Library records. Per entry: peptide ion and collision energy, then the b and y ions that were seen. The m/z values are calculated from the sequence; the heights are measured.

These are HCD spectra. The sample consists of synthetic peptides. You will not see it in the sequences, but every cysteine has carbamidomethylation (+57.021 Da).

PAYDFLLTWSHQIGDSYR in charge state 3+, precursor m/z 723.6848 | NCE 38
169.097 1.00 b2, 175.119 0.33 y1, 332.160 0.17 b3, 338.182 0.08 y2, 425.214 1.00 y3, 447.187 0.37 b4, 488.236 0.20 y8++, 531.752 0.10 y9++, 540.241 0.08 y4, 594.256 0.13 b5
597.263 0.49 y5, 624.791 0.06 y10++, 675.315 0.12 y11++, 707.340 0.10 b6, 710.347 0.57 y6, 731.857 0.07 y12++, 838.405 0.53 y7, 975.464 0.46 y8, 1062.496 0.68 y9, 1248.576 0.39 y10
1331.642 0.02 b11, 1349.623 0.43 y11, 1462.707 0.21 y12, 1575.791 0.03 y13

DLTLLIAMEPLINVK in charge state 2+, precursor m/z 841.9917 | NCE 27
147.113 0.11 y1, 229.118 0.10 b2, 330.166 0.36 b3, 360.224 0.14 y3, 443.250 0.33 b4, 556.334 0.43 b5, 669.418 0.11 b6, 683.445 0.45 y6, 812.488 0.12 y7, 943.528 0.51 y8
1014.565 1.00 y9, 1127.649 0.57 y10, 1240.733 0.15 y11

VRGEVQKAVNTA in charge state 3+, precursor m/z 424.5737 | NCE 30
191.103 0.34 y2, 221.624 0.07 b4++, 256.177 0.05 b2, 271.158 0.04 b5++, 313.198 0.04 b3, 335.188 0.10 b6++, 399.235 0.16 b7++, 434.754 0.76 b8++, 442.241 1.00 b4, 484.288 0.54 b9++
541.309 0.96 b5, 591.833 0.05 b11++, 603.346 0.09 y6, 669.368 0.83 b6, 797.463 0.14 b7, 868.500 0.05 b8

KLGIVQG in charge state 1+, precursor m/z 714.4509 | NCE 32
204.098 0.32 y2, 242.186 0.07 b2, 299.208 0.13 b3, 303.166 0.24 y3, 412.292 0.77 b4, 473.272 0.05 y5, 511.360 1.00 b5, 586.356 0.07 y6, 639.419 0.38 b6

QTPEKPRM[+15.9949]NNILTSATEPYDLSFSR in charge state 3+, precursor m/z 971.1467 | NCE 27
230.114 0.16 b2, 409.219 0.04 y3, 492.743 0.13 y8++, 496.251 0.05 y4, 609.336 0.17 y5, 663.335 0.12 b11++, 724.362 0.05 y6, 850.430 0.14 y15++, 964.473 0.09 y17++, 984.493 1.00 b8
1113.521 0.19 y9, 1164.568 0.13 y20++, 1214.569 0.38 y10, 1228.616 0.06 y21++, 1285.606 0.16 y11, 1341.663 0.39 y23++, 1372.638 0.21 y12, 1473.686 0.28 y13, 1586.770 0.12 y14